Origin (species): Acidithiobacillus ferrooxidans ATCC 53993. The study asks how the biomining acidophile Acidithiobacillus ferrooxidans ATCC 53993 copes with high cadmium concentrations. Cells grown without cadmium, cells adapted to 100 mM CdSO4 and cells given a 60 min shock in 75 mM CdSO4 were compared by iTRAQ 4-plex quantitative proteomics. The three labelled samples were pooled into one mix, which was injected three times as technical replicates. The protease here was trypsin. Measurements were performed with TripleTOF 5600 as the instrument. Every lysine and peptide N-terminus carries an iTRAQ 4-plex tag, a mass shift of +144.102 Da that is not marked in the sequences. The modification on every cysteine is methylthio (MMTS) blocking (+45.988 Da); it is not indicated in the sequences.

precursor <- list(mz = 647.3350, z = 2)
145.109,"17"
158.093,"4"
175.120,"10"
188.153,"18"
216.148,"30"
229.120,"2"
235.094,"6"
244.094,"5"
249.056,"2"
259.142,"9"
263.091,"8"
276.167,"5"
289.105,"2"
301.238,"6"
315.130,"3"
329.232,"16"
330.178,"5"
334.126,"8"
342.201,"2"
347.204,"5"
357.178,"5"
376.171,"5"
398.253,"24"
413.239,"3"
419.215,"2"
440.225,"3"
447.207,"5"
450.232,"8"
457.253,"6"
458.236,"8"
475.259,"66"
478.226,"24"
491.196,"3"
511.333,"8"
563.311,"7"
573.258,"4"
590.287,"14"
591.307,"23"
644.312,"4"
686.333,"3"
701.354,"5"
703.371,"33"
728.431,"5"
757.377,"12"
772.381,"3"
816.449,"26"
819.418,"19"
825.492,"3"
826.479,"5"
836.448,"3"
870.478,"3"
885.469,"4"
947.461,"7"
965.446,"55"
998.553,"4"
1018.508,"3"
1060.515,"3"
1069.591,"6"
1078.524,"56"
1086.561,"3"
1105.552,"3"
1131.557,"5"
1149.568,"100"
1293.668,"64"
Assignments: 145.109 [intact tag], 158.093 [y1-NH3], 175.120 [y1], 188.153 [a1], 216.148 [b1], 229.120 [internal LD], 244.094 [internal DQ], 259.142 [y2-NH3], 276.167 [y2], 301.238 [a2], 315.130 [internal DQA], 329.232 [b2], 330.178 [y3-NH3], 342.201 [internal LLD], 347.204 [y3], 357.178 [internal LDQ], 376.171 [internal LCL], 450.232 [a3], 457.253 [y4-H2O], 458.236 [y4-NH3], 475.259 [y4], 478.226 [b3], 491.196 [internal CLLD], 563.311 [a4], 573.258 [y5-NH3], 590.287 [y5], 591.307 [b4], 686.333 [y6-NH3], 703.371 [y6], 816.449 [y7], 819.418 [b6], 947.461 [y8-H2O], 965.446 [y8], 1018.508 [b8], 1060.515 [y9-H2O], 1078.524 [y9], 1293.668 [p]
Possible identities:
1. ALCLLDQATR | secure, 99%
Monoisotopic mass: 1292.6703 Da | Precursor error: -11.4 ppm | Matched intensity: 71% | Bonds covered: 9 of 9 | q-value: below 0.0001 | Order not fixed by the main ion series: none